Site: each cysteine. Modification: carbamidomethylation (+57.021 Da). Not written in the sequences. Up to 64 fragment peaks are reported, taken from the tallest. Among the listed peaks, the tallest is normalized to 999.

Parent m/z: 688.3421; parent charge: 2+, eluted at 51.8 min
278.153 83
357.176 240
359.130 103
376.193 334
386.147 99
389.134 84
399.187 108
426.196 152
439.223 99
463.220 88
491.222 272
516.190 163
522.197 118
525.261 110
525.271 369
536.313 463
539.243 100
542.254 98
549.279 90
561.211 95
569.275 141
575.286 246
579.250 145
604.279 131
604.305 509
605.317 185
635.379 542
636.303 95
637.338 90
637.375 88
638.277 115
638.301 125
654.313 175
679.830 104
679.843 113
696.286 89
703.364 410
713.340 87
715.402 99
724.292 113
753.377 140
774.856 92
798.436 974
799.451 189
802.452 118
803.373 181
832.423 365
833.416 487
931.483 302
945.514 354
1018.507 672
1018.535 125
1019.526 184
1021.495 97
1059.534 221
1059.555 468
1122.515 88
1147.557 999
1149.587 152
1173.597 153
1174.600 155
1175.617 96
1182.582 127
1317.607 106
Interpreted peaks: 536.31 y4, 635.38 y5, 798.44 y6, 945.51 y7, 1059.56 y8, 1173.60 y9, 561.21 b5-NH3, 679.83 p-NH3++, 1174.60 y9 iso1
First choice: AMNNFYVELFK
Probability correct: 99%
Modifications: none
Error: +4.0 ppm
Explained intensity: 24%
Backbone bonds with an ion: 6 of 10
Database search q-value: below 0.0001
Precursor neutral mass: 1374.670 Da
Likely interfering peptide: NIESVEVIDGSGR, 2+, precursor 687.84. Ions: 357.18 b3, 376.19 y4, 491.22 y5, 604.31 y6, 832.42 y8, 931.48 y9, 1147.56 y11

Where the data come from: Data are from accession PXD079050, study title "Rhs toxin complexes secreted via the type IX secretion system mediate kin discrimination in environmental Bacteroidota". Sample species: Chryseobacterium nematophagum. Experimental condition: material: culture supernatant (secreted proteins); genotype: wild type; time: overnight culture; extract: TCA precipitation. Peptides were produced with trypsin as the protease. The data come from timsTOF HT.